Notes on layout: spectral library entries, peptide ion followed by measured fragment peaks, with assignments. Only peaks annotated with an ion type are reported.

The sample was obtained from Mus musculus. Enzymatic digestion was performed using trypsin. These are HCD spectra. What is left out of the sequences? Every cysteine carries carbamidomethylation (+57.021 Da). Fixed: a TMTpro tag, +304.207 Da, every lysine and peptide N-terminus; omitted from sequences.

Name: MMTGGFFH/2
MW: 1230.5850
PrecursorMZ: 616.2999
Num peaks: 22
120.08 44 immonium F
156.08 100 y1
285.13 7 y2-H2O
303.15 20 y2
305.21 2 intact tag
408.26 2 a1
436.25 10 b1
450.21 2 y3
507.23 2 y4
564.26 3 y5
567.30 8 b2
607.30 3 parent-H2O²⁺
665.30 3 y6
668.34 6 b3
725.36 6 b4
754.39 2 a5
782.39 39 b5
796.34 3 y7
901.46 25 a6
929.45 54 b6
1048.53 16 a7
1076.53 29 b7
How sure: 99%

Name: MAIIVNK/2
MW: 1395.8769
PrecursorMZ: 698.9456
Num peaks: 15
305.21 28 intact tag
408.26 16 a1
436.25 60 b1
451.32 64 y1
507.29 47 b2
565.36 85 y2
620.37 100 b3
664.43 64 y3
690.43 9 parent-NH3²⁺
733.46 66 b4
777.51 56 y4
832.53 38 b5
890.60 18 y5
946.57 15 b6
961.63 48 y6
How sure: 99%

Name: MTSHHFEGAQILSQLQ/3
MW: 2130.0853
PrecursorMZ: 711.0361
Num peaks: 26
110.07 25 immonium H
120.08 3 immonium F
147.08 49 y1
216.10 11 internal SQ
242.15 3 y2-H2O
243.13 3 y2-NH3
260.16 23 y2
305.21 4 intact tag
329.18 4 internal LSQ
370.21 3 y3-H2O
449.73 15 b5²⁺
523.27 13 b6²⁺
587.79 17 b7²⁺
616.30 18 b8²⁺
624.34 4 b3
651.82 38 b9²⁺
706.84 3 b10-H2O²⁺
715.84 100 b10²⁺
733.40 4 a4
761.40 19 b4
763.88 2 b11-NH3²⁺
772.39 31 b11²⁺
828.93 6 b12²⁺
863.44 10 b13-H2O²⁺
872.45 3 b13²⁺
898.45 7 b5
How sure: 99%

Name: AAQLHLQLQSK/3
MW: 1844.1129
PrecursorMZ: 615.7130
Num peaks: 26
305.21 16 intact tag
376.25 10 b1
413.25 83 b5²⁺
447.29 6 b2
451.32 35 y1
469.79 35 b6²⁺
533.82 75 b7²⁺
538.35 46 y2
575.35 40 b3
579.35 8 y7²⁺
590.36 31 b8²⁺
609.71 7 parent-H2O³⁺
610.04 15 parent-NH3³⁺
649.38 12 y3-NH3
654.39 17 b9²⁺
660.44 7 a4
666.41 45 y3
688.43 84 b4
779.49 100 y4
797.49 7 a5
825.49 17 b5
890.53 14 y5-NH3
907.55 36 y5
938.57 6 b6
1020.64 23 y6
1157.69 6 y7
How sure: 99%

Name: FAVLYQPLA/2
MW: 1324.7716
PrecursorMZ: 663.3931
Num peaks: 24
136.08 51 immonium Y
183.15 50 internal PL-CO
203.14 12 y2
211.14 38 internal PL
249.16 3 internal LY-CO
277.15 2 internal LY
292.13 12 internal YQ
300.19 50 y3
305.21 2 intact tag
339.20 1 internal QPL
405.21 1 internal LYQ
410.24 4 y4-H2O
424.29 3 a1
452.28 13 b1
495.33 2 a2
523.32 26 b2
594.39 6 a3
622.39 68 b3
707.48 4 a4
735.47 100 b4
870.54 7 a5
898.54 39 b5
998.60 7 a6
1026.59 45 b6
How sure: 99%